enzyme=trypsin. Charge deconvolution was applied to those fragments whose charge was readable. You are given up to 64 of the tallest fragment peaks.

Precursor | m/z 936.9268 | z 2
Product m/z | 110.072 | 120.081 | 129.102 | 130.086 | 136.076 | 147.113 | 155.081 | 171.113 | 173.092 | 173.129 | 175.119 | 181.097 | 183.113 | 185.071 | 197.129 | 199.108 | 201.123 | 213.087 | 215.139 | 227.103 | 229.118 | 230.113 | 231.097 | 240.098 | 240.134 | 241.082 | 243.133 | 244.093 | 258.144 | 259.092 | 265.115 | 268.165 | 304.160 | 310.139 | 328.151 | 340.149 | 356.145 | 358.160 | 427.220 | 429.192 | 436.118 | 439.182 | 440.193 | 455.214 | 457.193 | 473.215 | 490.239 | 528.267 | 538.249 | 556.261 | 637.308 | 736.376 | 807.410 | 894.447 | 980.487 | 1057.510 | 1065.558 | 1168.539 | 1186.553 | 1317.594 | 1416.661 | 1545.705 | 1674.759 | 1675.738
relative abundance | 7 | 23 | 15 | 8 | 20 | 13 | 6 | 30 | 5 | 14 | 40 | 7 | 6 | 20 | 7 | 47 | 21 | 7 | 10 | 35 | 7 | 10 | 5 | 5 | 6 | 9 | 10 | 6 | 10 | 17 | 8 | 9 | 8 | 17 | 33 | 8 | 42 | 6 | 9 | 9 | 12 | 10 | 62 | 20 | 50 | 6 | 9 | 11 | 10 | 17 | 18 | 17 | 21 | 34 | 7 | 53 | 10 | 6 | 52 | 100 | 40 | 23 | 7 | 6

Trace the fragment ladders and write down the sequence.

Precursor m/z 936.9268 at 2+ works out to 1871.839 Da neutral mass.

y ions read from the C-terminal end; the starting point is water plus a proton (19.018):
y1 175.119: +156.101 = R
y2 304.160: +129.041 = E
y3 490.239: +186.079 = W
y4 637.308: +147.069 = F
y5 736.376: +99.068 = V
y6 807.410: +71.034 = A
y7 894.447: +87.037 = S
y8 1057.510: +163.063 = Y
y9 1186.553: +129.043 = E
y10 1317.594: +131.041 = M
y11 1416.661: +99.067 = V
y12 1545.705: +129.044 = E
y13 1674.759: +129.054 = E
Subtract the last y ion from the whole peptide (MH+): 198.09 = a gap consistent with P + T

b series from the N-terminal end, starting value H+ (1.007):
b2 199.108: +198.101 = a gap consistent with P + T
b3 328.151: +129.043 = E
b4 457.193: +129.042 = E
b5 556.261: +99.068 = V

Sequence with mass gaps: <198.101>EEVMEYSAVFWER.

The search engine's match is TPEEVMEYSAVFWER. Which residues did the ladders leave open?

198.101 = TP (calculated 198.100)
Whole peptide: calculated 1871.840 Da, measured 1871.839.

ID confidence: secure
Identified fragments:
* 175.119 = y1
* 304.160 = y2
* 490.239 = y3
* 637.308 = y4
* 736.376 = y5
* 807.410 = y6
* 894.447 = y7
* 1057.510 = y8
* 1186.553 = y9
* 1317.594 = y10
* 1416.661 = y11
* 1545.705 = y12
* 1674.759 = y13
* 199.108 = b2
* 328.151 = b3
* 457.193 = b4
* 556.261 = b5
* 473.215 = y3-NH3
* 1168.539 = y9-H2O
* 181.097 = b2-H2O
* 310.139 = b3-H2O
* 439.182 = b4-H2O
* 538.249 = b5-H2O
* 171.113 = a2
* 528.267 = a5
* 201.123 = internal EV-CO
* 227.103 = internal PE
* 229.118 = internal EV
* 231.097 = internal EE-CO
* 240.134 = internal SAV-H2O
* 241.082 = internal EE-H2O
* 258.144 = internal SAV
* 259.092 = internal EE
* 340.149 = internal EEV-H2O
* 356.145 = internal PEE
* 358.160 = internal EEV
* 455.214 = internal PEEV
* 120.081 = F immonium
* 136.076 = Y immonium